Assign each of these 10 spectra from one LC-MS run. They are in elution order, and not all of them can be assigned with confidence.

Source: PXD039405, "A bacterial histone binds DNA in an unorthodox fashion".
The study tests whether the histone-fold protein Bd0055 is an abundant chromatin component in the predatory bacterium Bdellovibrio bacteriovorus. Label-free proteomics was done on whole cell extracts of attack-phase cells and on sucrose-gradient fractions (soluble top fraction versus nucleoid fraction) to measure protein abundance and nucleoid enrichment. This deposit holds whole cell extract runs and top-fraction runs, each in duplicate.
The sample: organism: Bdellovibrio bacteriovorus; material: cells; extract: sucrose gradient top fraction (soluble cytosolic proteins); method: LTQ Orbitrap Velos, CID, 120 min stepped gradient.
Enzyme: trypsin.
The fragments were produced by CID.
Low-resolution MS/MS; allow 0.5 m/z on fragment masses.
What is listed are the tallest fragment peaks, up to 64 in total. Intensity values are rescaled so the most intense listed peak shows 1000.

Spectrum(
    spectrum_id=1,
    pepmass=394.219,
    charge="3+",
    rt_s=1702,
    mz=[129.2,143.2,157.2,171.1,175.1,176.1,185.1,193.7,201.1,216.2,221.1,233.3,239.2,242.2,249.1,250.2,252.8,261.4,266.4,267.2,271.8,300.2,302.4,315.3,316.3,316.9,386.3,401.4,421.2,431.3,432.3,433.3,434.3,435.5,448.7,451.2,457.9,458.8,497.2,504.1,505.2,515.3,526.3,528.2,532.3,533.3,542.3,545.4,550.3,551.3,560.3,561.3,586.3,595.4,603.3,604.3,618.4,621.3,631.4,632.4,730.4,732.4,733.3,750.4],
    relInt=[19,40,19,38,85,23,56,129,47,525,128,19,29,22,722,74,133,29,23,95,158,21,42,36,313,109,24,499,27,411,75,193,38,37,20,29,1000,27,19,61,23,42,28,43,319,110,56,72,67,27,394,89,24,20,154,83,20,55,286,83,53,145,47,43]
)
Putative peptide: EHIAVAEAK[Carbamidomethyl]R [likely]
Neutral mass: 1179.635 Da
Assigned peaks:
  175.1 y1
  216.2 y3++
  239.2 a2
  249.1 b2-H2O
  267.2 b2
  316.3 y5++
  401.4 y7++
  431.3 y3
  432.3 y3 isotope
  433.3 b4-H2O
  434.3 b4-H2O isotope
  451.2 b4
  457.9 y8++
  526.3 y9++
  532.3 b5-H2O
  533.3 b5-H2O isotope
  550.3 b5
  551.3 b5 isotope
  560.3 y4
  561.3 y4 isotope
  603.3 b6-H2O
  621.3 b6
  631.4 y5
  632.4 y5 isotope
  730.4 y6
  732.4 b7-H2O
  733.3 b7-H2O isotope
  750.4 b7

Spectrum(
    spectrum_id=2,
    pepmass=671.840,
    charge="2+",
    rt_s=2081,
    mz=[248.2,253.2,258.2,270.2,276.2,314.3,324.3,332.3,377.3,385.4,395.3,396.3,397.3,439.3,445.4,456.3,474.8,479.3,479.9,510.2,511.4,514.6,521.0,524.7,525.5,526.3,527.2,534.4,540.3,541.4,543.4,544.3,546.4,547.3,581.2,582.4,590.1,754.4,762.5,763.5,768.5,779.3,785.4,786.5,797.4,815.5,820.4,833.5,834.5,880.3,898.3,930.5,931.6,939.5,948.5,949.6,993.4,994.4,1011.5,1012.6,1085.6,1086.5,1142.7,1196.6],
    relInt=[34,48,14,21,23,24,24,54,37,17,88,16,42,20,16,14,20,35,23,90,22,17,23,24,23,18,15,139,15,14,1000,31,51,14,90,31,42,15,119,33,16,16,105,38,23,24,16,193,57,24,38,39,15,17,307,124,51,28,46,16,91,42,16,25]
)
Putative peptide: AWHDASETIK[Carbamidomethyl]K [very likely]
PTMs: carbamidomethylation on K10
Molecular formula: C59H91N17O19
Bonds covered: 8 of 10
Protein: Alkyl hydroperoxide reductase C (B9G79_06685, A0A1Z3N751)
Organism: Bdellovibrio bacteriovorus
Neutral mass: 1341.665 Da
Residues whose order the peaks leave open: A1-W2, S6-E7
Assigned peaks:
  314.3 y2-H2O
  332.3 y2
  377.3 b3-H2O
  395.3 b3
  396.3 b3 isotope
  474.8 y8++
  510.2 b4
  511.4 b4 isotope
  534.4 y9-H2O++
  543.4 y9++
  546.4 y4
  547.3 y4 isotope
  581.2 b5
  762.5 y6
  763.5 y6 isotope
  779.3 b7-H2O
  797.4 b7
  815.5 y7-H2O
  833.5 y7
  834.5 y7 isotope
  880.3 b8-H2O
  898.3 b8
  930.5 y8-H2O
  948.5 y8
  949.6 y8 isotope
  993.4 b9-H2O
  994.4 b9-H2O isotope
  1011.5 b9
  1012.6 b9 isotope
  1085.6 y9
  1086.5 y9 isotope
  1196.6 b10

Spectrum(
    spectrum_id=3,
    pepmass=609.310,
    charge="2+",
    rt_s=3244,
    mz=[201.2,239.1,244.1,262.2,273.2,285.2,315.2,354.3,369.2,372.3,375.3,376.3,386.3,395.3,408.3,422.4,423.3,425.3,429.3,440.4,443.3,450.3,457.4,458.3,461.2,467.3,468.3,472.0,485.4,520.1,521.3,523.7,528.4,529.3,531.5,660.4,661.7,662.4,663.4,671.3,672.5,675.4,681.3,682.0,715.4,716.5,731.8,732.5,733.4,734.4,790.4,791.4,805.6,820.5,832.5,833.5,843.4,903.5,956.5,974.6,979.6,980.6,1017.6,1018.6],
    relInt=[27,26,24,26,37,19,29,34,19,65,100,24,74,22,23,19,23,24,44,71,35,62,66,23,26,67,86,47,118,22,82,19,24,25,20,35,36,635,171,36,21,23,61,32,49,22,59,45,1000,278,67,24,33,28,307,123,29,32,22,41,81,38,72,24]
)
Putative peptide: LSGQVAN[Deamidated]GDISR [near certain]
PTMs: deamidation on N7
Molecular formula: C49H84N16O20
Bonds covered: 6 of 11
Neutral mass: 1216.605 Da
Residues whose order the peaks leave open: L1-S2, G3-Q4, N7-D9, S11-R12
Assigned peaks:
  201.2 b2
  262.2 y2
  369.2 b4-NH3
  375.3 y3
  376.3 y3 isotope
  386.3 b4
  457.4 a5
  467.3 b5-H2O
  468.3 b5-NH3
  485.4 b5
  528.4 a6
  529.3 y5-H2O
  662.4 y6
  663.4 y6 isotope
  715.4 y7-H2O
  733.4 y7
  734.4 y7 isotope
  832.5 y8
  833.5 y8 isotope
  843.4 b9
  956.5 b10
  1017.6 y10
  1018.6 y10 isotope

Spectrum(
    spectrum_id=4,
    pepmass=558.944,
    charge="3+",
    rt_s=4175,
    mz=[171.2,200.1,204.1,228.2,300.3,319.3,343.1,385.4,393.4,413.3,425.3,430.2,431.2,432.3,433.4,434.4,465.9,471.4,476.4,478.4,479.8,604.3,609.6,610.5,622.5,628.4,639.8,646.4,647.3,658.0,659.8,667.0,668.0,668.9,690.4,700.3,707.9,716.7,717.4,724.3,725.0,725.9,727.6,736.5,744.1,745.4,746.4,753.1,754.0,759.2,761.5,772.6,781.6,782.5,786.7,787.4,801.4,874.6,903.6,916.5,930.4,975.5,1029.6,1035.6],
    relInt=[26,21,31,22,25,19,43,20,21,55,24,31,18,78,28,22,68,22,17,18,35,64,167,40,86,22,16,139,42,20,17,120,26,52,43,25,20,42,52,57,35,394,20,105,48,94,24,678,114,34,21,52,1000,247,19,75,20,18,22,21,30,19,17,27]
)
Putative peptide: LGGDDGK[Carbamidomethyl]TEVVDIDGK [likely]
Neutral mass: 1673.810 Da
Assigned peaks:
  171.2 b2
  200.1 a3
  204.1 y2
  228.2 b3
  343.1 b4
  432.3 y4
  433.4 y4 isotope
  465.9 b9++
  609.6 y11++
  622.5 b12++
  628.4 y6-H2O
  646.4 y6
  647.3 y6 isotope
  667.0 y12++
  700.3 b7
  724.3 y13++
  736.5 b14++
  745.4 y7
  746.4 y7 isotope
  753.1 y14++
  781.6 y15++
  801.4 b8
  930.4 b9
  975.5 y9

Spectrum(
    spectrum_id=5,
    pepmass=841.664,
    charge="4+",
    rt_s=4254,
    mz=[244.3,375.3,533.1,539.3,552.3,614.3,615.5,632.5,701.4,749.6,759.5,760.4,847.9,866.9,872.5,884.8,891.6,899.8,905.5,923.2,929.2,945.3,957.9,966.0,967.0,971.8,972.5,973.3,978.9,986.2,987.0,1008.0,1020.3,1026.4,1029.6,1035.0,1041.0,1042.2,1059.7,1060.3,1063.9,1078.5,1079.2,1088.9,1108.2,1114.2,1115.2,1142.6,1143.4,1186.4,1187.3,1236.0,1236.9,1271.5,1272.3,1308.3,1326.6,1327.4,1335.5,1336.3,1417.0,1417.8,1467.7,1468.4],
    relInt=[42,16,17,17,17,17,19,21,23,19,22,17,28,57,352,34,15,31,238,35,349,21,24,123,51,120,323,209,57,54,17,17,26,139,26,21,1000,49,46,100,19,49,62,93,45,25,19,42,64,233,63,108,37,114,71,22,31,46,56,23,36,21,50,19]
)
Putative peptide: VSTYQAVSGAGQGGHDELIEQTTN[Deamidated]HPKPTDPK [toss-up] or VSTYQAVSGAGQGGHDELIEQTTNHPKPTDPK selected as M+1 [long shot]
Neutral mass: 3362.627 Da
Assigned peaks under the best match:
  244.3 y2
  872.5 y25+++
  905.5 y26+++
  929.2 y27+++
  966.0 y28-H2O+++
  971.8 y28+++
  1026.4 y29+++
  1041.0 b30+++
  1060.3 y30+++
  1088.9 y31+++
  1108.2 y20++
  1236.0 y23++
  1308.3 y25++

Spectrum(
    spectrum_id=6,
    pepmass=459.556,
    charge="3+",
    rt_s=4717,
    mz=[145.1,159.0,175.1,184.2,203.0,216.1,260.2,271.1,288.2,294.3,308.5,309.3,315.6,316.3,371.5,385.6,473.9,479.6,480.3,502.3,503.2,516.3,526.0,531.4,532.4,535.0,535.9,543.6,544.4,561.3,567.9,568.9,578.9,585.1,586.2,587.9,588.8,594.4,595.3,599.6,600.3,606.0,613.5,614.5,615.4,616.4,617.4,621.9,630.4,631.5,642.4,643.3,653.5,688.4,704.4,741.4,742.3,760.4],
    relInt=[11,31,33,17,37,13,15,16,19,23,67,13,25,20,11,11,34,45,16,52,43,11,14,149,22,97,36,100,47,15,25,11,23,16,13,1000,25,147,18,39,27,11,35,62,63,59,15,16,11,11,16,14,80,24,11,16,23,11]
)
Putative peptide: AMLN[Deamidated]GEEYAHLK [near certain]
PTMs: deamidation on N4
Molecular formula: C60H93N15O20S
Bonds covered: 4 of 11
Protein: Integration host factor subunit alpha (ihfA, Q6MMJ0)
Organism: Bdellovibrio bacteriovorus
Neutral mass: 1375.646 Da
Residues whose order the peaks leave open: G5-K12
Assigned peaks:
  175.1 a2
  203.0 b2
  473.9 y8++
  531.4 y9++
  587.9 y10++
  653.5 y11++

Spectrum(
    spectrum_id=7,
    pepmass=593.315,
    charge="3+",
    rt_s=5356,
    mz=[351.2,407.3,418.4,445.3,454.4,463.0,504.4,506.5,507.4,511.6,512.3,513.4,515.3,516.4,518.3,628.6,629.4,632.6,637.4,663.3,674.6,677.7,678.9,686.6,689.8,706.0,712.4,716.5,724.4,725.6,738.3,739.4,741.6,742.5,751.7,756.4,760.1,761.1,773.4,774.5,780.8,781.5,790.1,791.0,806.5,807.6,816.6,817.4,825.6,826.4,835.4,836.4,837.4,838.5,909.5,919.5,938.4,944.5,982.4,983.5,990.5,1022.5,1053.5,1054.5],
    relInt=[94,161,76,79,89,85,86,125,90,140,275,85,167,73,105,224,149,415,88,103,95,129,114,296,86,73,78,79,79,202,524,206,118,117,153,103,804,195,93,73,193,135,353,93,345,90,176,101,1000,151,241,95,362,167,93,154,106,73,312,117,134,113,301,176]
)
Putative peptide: KAEADIQK[Carbamidomethyl]VTDDFIK [likely]
Neutral mass: 1776.923 Da
Assigned peaks:
  407.3 y3
  515.3 b5
  516.4 b5 isotope
  632.6 y10++
  637.4 y5
  686.6 b12++
  716.5 y12-H2O++
  725.6 y12++
  738.3 y6
  739.4 y6 isotope
  756.4 b7
  760.1 b13++
  790.1 y13++
  816.6 b14++ or y14-H2O++
  825.6 y14++
  837.4 y7
  838.5 y7 isotope
  1022.5 y8

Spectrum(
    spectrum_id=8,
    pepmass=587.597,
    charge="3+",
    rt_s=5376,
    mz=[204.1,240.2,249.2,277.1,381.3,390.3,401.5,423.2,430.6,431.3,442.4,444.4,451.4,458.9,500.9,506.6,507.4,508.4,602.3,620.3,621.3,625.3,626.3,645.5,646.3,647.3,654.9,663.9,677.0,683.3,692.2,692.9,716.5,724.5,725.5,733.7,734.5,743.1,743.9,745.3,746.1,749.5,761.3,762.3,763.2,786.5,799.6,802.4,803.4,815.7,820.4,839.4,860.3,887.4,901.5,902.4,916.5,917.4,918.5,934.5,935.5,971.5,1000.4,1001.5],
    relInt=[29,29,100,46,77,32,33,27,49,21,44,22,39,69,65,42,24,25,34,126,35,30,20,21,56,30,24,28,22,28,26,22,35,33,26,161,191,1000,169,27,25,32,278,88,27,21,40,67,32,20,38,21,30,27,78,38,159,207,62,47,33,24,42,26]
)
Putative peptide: YITGHTLDVN[Deamidated]GGMHMN [very likely]
PTMs: deamidation on N10
Molecular formula: C74H113N21O25S2
Bonds covered: 7 of 15
Neutral mass: 1759.769 Da
Residues whose order the peaks leave open: Y1-I2, T3-G4, H5-L7, G11-H14, M15-N16
Assigned peaks:
  249.2 a2
  277.1 b2
  451.4 b8++
  500.9 b9++
  646.3 y6
  647.3 y6 isotope
  663.9 y12++
  743.1 y14++
  749.5 b14++
  761.3 y7
  762.3 y7 isotope
  786.5 b7
  860.3 y8
  901.5 b8
  902.4 b8 isotope
  1000.4 b9
  1001.5 b9 isotope

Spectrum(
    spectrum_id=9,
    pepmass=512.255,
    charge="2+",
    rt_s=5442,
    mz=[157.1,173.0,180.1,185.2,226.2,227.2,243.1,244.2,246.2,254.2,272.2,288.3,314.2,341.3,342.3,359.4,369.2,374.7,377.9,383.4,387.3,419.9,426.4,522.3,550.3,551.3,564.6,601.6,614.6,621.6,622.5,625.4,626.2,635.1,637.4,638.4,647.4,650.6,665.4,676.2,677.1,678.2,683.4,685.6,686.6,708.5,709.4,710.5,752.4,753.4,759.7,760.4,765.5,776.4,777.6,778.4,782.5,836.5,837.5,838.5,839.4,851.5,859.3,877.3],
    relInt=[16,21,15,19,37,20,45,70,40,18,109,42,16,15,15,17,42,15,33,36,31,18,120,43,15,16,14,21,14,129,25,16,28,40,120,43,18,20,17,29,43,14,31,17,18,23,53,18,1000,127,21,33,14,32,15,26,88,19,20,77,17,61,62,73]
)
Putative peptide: DGVDDYIVK [near certain]
PTMs: none
Molecular formula: C45H70N10O17
Bonds covered: 6 of 8
Protein: Response regulator (B9G79_02310, A0A1Z3N4T7)
Organism: Bdellovibrio bacteriovorus
Neutral mass: 1022.495 Da
Residues whose order the peaks leave open: D1-G2, Y6-I7
Assigned peaks:
  173.0 b2
  244.2 a3
  246.2 y2
  272.2 b3
  369.2 b4-H2O
  387.3 b4
  426.4 y7++
  522.3 y4
  637.4 y5
  638.4 y5 isotope
  752.4 y6
  753.4 y6 isotope
  760.4 b7-H2O
  778.4 b7
  851.5 y7
  877.3 b8

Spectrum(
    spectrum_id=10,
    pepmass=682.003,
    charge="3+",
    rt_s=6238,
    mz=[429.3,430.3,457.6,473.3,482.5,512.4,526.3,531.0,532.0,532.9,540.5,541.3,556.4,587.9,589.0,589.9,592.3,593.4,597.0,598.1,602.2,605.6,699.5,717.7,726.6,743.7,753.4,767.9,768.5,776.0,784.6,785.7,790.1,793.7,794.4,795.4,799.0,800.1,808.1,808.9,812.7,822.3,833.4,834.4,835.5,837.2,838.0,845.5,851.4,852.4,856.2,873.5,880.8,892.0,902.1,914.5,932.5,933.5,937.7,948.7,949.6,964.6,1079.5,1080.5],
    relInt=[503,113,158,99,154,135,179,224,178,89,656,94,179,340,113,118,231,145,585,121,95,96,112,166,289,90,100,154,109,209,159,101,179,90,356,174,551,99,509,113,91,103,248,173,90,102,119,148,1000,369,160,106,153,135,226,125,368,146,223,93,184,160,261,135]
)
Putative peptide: EAM[Oxidation]RDLTVFIGDSYPANK selected as M+1 [near certain]
PTMs: oxidation on M3
Molecular formula: C89H139N23O30S
Bonds covered: 8 of 17
Protein: Adventurous gliding motility protein U (B9G79_11430, A0A1Z3N9J3)
Organism: Bdellovibrio bacteriovorus
Neutral mass: 2042.987 Da (M+1 peak)
Residues whose order the peaks leave open: E1-T7, D12-S13, P15-A16, N17-K18
Assigned peaks:
  429.3 y4
  430.3 y4 isotope
  540.5 b9++
  556.4 y10++
  587.9 b10-H2O++
  592.3 y5
  597.0 b10++
  726.6 b13++
  794.4 y7
  795.4 y7 isotope
  799.0 b14-H2O++
  808.1 b14++
  833.4 b7
  851.4 y8
  852.4 y8 isotope
  892.0 b16++
  914.5 b8-H2O
  932.5 b8
  933.5 b8 isotope
  1079.5 b9
  1080.5 b9 isotope